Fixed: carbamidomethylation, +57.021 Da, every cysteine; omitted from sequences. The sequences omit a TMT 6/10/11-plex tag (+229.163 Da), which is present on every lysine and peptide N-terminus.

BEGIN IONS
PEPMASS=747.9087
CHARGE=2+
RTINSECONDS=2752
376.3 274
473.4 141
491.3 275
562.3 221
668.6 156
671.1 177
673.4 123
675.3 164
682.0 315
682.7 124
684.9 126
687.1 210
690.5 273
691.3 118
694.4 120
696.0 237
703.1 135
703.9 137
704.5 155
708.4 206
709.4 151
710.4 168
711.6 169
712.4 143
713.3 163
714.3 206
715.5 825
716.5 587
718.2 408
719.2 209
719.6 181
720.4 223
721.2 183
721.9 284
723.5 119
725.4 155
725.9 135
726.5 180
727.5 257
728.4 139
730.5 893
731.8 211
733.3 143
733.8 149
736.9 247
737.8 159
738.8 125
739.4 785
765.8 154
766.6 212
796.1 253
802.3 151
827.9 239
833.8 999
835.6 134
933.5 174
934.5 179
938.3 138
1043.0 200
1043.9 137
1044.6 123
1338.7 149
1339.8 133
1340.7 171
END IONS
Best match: QFGQQDWK (60%)
Assigned peaks: y1 at 376.3; b4 at 690.5; b4-NH3 at 673.4; b3 or y2 at 562.3; y5 or b6 at 933.5; b4+i at 691.3

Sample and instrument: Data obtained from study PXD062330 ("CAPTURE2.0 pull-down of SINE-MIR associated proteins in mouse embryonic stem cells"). This one is from Mus musculus. The protease here was trypsin. Fragmentation: CID; instrument: Orbitrap Eclipse. The fragment scans are low resolution (about ±0.5 m/z).